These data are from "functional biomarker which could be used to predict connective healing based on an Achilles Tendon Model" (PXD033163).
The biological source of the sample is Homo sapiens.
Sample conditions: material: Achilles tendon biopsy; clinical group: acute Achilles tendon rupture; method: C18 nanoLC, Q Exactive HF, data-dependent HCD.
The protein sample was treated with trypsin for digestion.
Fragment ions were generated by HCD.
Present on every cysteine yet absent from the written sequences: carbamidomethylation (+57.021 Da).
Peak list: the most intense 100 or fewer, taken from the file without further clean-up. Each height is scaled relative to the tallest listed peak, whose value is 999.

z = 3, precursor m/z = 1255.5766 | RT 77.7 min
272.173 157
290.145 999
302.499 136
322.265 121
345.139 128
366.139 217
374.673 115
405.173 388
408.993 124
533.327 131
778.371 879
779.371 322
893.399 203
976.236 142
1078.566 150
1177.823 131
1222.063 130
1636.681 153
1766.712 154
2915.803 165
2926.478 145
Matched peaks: 290.145 y(2); 405.173 y(3); 778.371 y(6); 893.399 y(7); 1636.681 y(13); 345.139 b(3); 779.371 y(6) 13C
Likeliest peptide: SQETGDLDVGGLQETDKIIEVEEEQEDPYLN[Deamidated]DR 0.60
Measured neutral mass: 3763.708 Da